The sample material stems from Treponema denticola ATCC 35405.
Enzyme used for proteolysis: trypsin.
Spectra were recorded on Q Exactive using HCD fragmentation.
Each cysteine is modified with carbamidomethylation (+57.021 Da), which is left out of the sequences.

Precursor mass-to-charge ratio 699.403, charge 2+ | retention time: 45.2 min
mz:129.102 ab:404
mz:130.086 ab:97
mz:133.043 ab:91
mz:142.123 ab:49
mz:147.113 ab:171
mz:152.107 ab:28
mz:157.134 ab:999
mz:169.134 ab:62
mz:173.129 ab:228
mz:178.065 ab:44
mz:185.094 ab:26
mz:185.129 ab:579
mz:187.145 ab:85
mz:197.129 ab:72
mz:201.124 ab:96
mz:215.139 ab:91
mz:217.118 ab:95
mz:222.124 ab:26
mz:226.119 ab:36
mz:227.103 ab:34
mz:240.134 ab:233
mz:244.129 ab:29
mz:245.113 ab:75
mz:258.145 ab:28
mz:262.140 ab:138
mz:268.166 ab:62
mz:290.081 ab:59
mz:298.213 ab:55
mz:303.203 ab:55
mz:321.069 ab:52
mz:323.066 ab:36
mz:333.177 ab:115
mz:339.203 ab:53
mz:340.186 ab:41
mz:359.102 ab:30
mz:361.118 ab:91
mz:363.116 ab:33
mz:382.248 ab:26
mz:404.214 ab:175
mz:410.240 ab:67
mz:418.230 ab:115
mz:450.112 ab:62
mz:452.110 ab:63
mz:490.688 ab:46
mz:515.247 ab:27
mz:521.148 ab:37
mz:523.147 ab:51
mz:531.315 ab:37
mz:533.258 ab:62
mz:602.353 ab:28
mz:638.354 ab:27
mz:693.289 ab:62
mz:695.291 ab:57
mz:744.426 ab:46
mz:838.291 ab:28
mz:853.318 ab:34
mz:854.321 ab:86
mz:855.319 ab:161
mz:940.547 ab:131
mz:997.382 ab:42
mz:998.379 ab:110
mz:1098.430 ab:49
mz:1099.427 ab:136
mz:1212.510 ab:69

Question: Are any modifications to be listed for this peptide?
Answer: Yes, the peptide is modified: deamidation on N11.

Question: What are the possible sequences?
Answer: SIEKPVAAALN[Deamidated]GVK (0.99)

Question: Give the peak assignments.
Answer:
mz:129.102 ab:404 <y1-H2O>
mz:130.086 ab:97 <y1-NH3>
mz:133.043 ab:91 <?>
mz:142.123 ab:49 <?>
mz:147.113 ab:171 <y1>
mz:152.107 ab:28 <?>
mz:157.134 ab:999 <?>
mz:169.134 ab:62 <?>
mz:173.129 ab:228 <a2>
mz:178.065 ab:44 <?>
mz:185.094 ab:26 <?>
mz:185.129 ab:579 <?>
mz:187.145 ab:85 <?>
mz:197.129 ab:72 <?>
mz:201.124 ab:96 <b2>
mz:215.139 ab:91 <?>
mz:217.118 ab:95 <?>
mz:222.124 ab:26 <?>
mz:226.119 ab:36 <?>
mz:227.103 ab:34 <?>
mz:240.134 ab:233 <?>
mz:244.129 ab:29 <?>
mz:245.113 ab:75 <?>
mz:258.145 ab:28 <?>
mz:262.140 ab:138 <?>
mz:268.166 ab:62 <?>
mz:290.081 ab:59 <?>
mz:298.213 ab:55 <?>
mz:303.203 ab:55 <y3>
mz:321.069 ab:52 <?>
mz:323.066 ab:36 <?>
mz:333.177 ab:115 <?>
mz:339.203 ab:53 <?>
mz:340.186 ab:41 <?>
mz:359.102 ab:30 <?>
mz:361.118 ab:91 <?>
mz:363.116 ab:33 <?>
mz:382.248 ab:26 <?>
mz:404.214 ab:175 <?>
mz:410.240 ab:67 <?>
mz:418.230 ab:115 <y4>
mz:450.112 ab:62 <?>
mz:452.110 ab:63 <?>
mz:490.688 ab:46 <?>
mz:515.247 ab:27 <?>
mz:521.148 ab:37 <?>
mz:523.147 ab:51 <?>
mz:531.315 ab:37 <y5>
mz:533.258 ab:62 <?>
mz:602.353 ab:28 <y6>
mz:638.354 ab:27 <?>
mz:693.289 ab:62 <?>
mz:695.291 ab:57 <?>
mz:744.426 ab:46 <y8>
mz:838.291 ab:28 <?>
mz:853.318 ab:34 <?>
mz:854.321 ab:86 <?>
mz:855.319 ab:161 <?>
mz:940.547 ab:131 <y10>
mz:997.382 ab:42 <?>
mz:998.379 ab:110 <?>
mz:1098.430 ab:49 <?>
mz:1099.427 ab:136 <?>
mz:1212.510 ab:69 <?>

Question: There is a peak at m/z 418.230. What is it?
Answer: The ion observed at m/z 418.230 is y4. It represents the last 4 residues (NGVK), charge 1+.

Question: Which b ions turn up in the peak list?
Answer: b2.

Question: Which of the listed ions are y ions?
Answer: y1, y3, y4, y5, y6, y8 and y10.